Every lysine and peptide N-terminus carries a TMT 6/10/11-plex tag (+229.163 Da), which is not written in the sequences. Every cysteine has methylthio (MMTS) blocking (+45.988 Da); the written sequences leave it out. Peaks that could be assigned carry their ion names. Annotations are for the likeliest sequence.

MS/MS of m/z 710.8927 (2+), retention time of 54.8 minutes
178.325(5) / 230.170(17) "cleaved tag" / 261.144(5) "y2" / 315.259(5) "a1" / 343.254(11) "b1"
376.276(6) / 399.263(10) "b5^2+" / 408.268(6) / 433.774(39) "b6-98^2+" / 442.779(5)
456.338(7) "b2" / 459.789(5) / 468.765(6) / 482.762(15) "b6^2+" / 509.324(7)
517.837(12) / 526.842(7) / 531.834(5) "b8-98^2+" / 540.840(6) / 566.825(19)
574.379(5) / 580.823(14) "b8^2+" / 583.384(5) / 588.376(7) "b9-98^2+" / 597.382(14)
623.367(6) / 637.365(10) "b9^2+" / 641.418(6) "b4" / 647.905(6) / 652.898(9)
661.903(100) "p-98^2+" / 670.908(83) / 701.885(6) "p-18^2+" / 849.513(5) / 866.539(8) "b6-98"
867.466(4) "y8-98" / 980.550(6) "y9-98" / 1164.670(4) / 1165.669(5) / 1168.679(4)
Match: LLGQRS[Phospho]PVLE (confident)
Mods: phosphorylation on S6; Matched intensity: 55%; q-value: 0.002; Protein: Synaptopodin (Synpo, Q8CC35); Position in protein: 530-539; Taxon: Mus musculus; Order not shown by the fragments: G3-Q4, P7-V8

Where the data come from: The specimen is from Mus musculus. The digesting enzyme was trypsin. Acquisition instrument: Orbitrap Fusion Lumos.